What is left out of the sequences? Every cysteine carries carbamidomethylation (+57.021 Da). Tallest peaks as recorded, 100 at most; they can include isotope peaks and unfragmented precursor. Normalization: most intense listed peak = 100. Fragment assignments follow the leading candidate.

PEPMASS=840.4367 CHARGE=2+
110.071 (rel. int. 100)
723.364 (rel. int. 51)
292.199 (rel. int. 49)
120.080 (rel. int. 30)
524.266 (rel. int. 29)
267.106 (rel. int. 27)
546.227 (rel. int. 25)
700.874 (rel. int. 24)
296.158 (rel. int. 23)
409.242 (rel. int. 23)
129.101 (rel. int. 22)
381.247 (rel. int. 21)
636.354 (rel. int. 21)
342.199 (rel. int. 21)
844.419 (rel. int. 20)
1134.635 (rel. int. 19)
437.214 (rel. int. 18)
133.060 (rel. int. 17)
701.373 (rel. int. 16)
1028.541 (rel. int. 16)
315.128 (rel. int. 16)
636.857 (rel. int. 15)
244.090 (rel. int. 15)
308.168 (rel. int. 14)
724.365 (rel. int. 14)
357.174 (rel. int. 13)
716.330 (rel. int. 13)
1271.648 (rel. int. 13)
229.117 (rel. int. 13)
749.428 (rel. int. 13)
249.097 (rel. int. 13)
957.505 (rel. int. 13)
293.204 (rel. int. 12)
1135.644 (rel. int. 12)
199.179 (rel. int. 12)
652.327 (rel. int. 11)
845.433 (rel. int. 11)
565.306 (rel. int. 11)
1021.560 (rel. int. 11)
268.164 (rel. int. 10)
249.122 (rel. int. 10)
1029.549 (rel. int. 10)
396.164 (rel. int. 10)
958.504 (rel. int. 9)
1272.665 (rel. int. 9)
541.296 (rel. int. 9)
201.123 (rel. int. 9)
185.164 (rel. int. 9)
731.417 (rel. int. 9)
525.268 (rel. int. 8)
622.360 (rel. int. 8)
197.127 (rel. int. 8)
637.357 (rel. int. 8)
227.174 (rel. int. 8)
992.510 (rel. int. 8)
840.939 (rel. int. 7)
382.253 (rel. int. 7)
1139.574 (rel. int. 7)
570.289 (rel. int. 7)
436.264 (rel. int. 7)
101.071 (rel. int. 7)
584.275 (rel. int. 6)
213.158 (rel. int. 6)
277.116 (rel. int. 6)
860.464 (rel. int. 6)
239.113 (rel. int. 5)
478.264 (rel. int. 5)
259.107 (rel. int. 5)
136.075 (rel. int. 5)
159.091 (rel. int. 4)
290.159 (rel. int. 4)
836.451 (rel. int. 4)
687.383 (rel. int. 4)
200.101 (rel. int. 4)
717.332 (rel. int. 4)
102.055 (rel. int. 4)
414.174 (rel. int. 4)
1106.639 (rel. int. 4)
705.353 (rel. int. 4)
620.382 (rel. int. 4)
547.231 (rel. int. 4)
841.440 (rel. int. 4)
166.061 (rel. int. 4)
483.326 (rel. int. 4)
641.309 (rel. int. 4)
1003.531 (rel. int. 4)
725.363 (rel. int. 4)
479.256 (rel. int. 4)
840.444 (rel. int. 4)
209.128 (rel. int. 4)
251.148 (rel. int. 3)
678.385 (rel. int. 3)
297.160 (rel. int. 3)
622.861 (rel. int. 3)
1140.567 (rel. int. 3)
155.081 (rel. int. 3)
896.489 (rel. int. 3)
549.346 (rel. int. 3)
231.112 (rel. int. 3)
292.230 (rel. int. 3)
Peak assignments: y2 133.060; y5 546.227; y7 716.330; y8 844.419; y9 957.505; y9++ 479.256; y10 1028.541; b3 296.158; b4 409.242; b5 524.266; b6 652.327; b7 723.364; b8 836.451; b10 1021.560; b11 1134.635; b12++ 636.354; b13++ 700.874; y11-NH3 1139.574; y11-NH3++ 570.289; b7-H2O 705.353; a2 155.081; a3 268.164; a4 381.247; internal-LL-CO 199.179; internal-QA 200.101; internal-LD-CO 201.123; internal-LL 227.174; internal-LD 229.117; internal-HE-CO 239.113; internal-DQ 244.090; internal-HE-H2O 249.097; internal-EF-CO 249.122; internal-LH 251.148; internal-EF-H2O 259.107; internal-HE 267.106; internal-EF 277.116; internal-GLH 308.168; internal-DQA 315.128; internal-LLD 342.199; internal-LDQ 357.174; internal-HEF-H2O 396.164; internal-HEF 414.174; internal-KGLH 436.264; internal-GLHE 437.214; Imm-Q 101.071; Imm-E 102.055; Imm-H 110.071; Imm-F 120.080; b3 13C 297.160; a4 13C 382.253; b5 13C 525.268; y5 13C 547.231; b12++ 13C 636.857; b12++ 13C2 637.357; b13++ 13C 701.373; y7 13C 717.332; b7 13C 724.365; b7 13C2 725.363; y9 13C 958.504; y10 13C 1029.549; b11 13C 1135.644
Assignment: (pyro)-QALLDQALKGLHEFGG
Certainty: confident
Alternative assignments: none
Modifications: cyclisation to pyroglutamate on the N-terminus
Calculated mass: 1678.8679 Da
Observed mass: 1678.859 Da

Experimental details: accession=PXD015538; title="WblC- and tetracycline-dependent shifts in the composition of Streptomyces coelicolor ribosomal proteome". Biological source: Streptomyces coelicolor A3(2). Recorded for this sample: strain: A3(2); material: 70S ribosome fraction; genotype: wblC deletion mutant; treatment: tetracycline; dose: 0.25 µg/ml; time: 2 h. The peptides result from digestion with trypsin. The spectra come from Q Exactive, and fragmentation was by HCD.